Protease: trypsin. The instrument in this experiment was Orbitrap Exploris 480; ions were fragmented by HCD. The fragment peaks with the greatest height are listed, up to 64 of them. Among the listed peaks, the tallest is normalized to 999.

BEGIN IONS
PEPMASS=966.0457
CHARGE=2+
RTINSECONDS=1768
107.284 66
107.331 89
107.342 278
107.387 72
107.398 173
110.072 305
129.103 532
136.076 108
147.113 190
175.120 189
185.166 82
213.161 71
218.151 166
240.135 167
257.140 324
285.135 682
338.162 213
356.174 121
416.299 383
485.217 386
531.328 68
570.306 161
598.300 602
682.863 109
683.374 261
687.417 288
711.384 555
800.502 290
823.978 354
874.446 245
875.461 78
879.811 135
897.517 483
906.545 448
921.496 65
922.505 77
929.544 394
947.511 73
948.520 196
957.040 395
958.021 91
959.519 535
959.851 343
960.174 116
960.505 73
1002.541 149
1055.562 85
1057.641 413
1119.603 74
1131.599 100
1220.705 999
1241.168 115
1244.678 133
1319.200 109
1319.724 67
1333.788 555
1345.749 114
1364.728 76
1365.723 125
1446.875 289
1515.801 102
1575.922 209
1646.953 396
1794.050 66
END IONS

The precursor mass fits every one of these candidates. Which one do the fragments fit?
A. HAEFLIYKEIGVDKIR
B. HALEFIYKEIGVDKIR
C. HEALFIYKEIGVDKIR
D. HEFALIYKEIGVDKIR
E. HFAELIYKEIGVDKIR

E, that is, HFAELIYKEIGVDKIR. Matched b and y ions by option: 20 for A, 18 for B, 18 for C, 20 for D and 24 for E.

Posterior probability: 99%
Peak annotations: 1220.705 = y10; 285.135 = b2; 598.300 = b5; 711.384 = b6; 1333.788 = y11; 897.517 = y15(2+); 1057.641 = y9; 1646.953 = y14; 957.040 = prec-H2O(2+); 929.544 = y8; 485.217 = b4; 416.299 = y3; 823.978 = y14(2+); 257.140 = a2; 110.072 = imm. H; 800.502 = y7; 1446.875 = y12; 687.417 = y6; 874.446 = b7; 338.162 = b3-H2O; 1575.922 = y13; 175.120 = y1; 570.306 = a5; 1002.541 = b8; 1244.678 = b10; 356.174 = b3; 136.076 = imm. Y; 1515.801 = b13; 1131.599 = b9; 531.328 = y4